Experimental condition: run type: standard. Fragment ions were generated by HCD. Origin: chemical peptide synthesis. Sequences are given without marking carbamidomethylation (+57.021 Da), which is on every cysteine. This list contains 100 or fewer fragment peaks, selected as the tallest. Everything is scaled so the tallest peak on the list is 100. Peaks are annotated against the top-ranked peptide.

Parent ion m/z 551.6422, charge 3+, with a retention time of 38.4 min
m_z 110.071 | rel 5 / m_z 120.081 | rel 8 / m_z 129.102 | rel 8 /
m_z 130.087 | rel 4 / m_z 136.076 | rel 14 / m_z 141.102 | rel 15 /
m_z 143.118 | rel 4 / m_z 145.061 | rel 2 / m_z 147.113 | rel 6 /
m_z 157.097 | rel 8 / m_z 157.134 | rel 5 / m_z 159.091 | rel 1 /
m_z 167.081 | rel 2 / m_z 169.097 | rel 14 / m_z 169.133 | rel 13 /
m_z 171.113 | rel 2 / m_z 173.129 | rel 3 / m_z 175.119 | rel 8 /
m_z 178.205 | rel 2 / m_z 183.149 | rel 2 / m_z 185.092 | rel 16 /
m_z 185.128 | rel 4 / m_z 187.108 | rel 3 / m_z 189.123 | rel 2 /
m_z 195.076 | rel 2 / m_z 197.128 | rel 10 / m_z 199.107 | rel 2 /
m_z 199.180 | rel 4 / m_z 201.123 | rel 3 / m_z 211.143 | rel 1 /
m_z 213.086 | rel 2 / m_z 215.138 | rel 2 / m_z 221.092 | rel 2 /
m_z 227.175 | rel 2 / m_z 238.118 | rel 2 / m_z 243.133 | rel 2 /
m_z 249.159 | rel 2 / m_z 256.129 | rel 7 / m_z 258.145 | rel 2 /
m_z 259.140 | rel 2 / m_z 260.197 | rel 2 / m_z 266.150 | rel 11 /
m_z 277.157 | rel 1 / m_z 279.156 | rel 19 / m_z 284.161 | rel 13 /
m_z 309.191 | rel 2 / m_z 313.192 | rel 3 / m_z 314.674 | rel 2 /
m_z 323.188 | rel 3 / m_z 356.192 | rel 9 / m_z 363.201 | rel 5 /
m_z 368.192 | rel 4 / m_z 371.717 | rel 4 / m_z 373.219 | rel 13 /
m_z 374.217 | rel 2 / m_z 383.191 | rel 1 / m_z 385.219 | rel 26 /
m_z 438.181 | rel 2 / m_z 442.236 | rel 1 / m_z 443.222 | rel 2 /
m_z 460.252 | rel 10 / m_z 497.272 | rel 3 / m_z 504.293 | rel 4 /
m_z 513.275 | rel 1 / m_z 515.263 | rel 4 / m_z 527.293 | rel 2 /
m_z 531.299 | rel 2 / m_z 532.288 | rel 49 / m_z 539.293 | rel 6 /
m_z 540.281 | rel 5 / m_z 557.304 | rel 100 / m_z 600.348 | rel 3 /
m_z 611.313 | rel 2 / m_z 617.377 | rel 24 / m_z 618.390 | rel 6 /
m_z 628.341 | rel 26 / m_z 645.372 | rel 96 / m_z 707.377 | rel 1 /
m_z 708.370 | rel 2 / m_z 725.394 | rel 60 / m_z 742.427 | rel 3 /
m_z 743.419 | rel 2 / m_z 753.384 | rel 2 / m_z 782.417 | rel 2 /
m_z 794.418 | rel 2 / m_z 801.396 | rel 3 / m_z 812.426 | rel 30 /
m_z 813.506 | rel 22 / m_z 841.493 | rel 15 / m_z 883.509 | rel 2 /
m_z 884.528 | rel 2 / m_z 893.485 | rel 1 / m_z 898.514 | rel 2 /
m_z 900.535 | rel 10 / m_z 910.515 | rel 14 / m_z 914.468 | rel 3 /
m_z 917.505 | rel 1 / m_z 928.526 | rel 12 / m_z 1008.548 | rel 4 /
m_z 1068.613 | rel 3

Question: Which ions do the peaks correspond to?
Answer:
175.119: y1
373.219: y3
460.252: y4
557.304: y5
279.156: y5++
628.341: y6
314.674: y6++
725.394: y7
363.201: y7++
812.426: y8
1008.548: y10
385.219: b3
532.288: b4
645.372: b5
323.188: b5++
742.427: b6
371.717: b6++
841.493: b7
928.526: b8
259.140: y2-NH3
356.192: y3-NH3
443.222: y4-NH3
539.293: y5-H2O
540.281: y5-NH3
611.313: y6-NH3
707.377: y7-H2O
708.370: y7-NH3
794.418: y8-H2O
893.485: y9-H2O
368.192: b3-NH3
515.263: b4-NH3
910.515: b8-H2O
504.293: b9-H2O++
617.377: a5
900.535: a8
141.102: int(PA-CO)
157.097: int(SP-CO)
167.081: int(SP-H2O)
169.097: int(PA)
169.133: int(PV-CO)
171.113: int(PT-CO)
183.149: int(IP-CO)
185.092: int(SP)
187.108: int(VS)
197.128: int(PV)
199.107: int(PT)
211.143: int(IP)
238.118: int(SPA-H2O)
256.129: int(SPA)
266.150: int(PAP)
284.161: int(PVS)
383.191: int(PSPT)
120.081: Imm-F

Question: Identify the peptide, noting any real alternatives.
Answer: RIDFIPVSPAPSPTR (99%)

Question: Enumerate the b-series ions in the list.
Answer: b3, b4, b5, b6, b7 and b8.

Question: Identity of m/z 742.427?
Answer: mz=742.427; ion=b6; description=the first 6 residues (RIDFIP), charge 1+

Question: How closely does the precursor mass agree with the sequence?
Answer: The theoretical value, m/z 551.6421, yields a relative error of +0.1 ppm.